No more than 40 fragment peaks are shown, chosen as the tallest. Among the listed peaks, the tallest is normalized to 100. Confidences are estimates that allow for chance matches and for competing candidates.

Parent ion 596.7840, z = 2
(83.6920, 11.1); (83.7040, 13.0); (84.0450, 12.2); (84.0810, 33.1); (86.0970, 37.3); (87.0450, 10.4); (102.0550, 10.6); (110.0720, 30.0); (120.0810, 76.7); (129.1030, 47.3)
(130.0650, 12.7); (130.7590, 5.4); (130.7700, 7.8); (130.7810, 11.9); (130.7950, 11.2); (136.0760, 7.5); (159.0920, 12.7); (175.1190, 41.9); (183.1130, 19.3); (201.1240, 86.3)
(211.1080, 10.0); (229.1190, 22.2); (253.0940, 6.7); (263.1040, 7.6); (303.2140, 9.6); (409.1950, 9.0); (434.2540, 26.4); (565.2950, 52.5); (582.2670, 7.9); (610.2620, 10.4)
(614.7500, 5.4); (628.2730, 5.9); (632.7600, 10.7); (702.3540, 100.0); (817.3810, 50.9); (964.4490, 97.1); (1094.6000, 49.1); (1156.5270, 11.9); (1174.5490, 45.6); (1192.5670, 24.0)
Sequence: EVFDHMMKR - almost certain, 99%
Modifications: none
Chemical formula: C51H81N15O14S2
Monoisotopic mass: 1191.5529 Da
Precursor error: +0.5 ppm
Share of listed intensity explained: 68%
Backbone bonds with an ion: 7 of 8
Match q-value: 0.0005
Measured neutral mass: 1191.553 Da
Order not shown by the fragments: E1-V2
What each peak is: y1 (175.12), y2 (303.21), y3 (434.25), y4 (565.30), y5 (702.35), y6 (817.38), y6²⁺ (409.20), y7 (964.45), b2 (229.12), b5 (628.27), b2-H2O (211.11), b5-H2O (610.26), a1 (102.06), a2 (201.12), parent (1192.57), internal DH (253.09), internal FD (263.10), immonium E-H2O (84.05), immonium K-NH3 (84.08), immonium H (110.07), immonium F (120.08)

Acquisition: The sample was obtained from Homo sapiens. Experimental condition: material: leukemic blasts; clinical group: acute myeloid leukemia; extract: MHC class I peptides. Data were acquired on peptides that had not been treated with a protease. Note that the instrument was Q Exactive HF.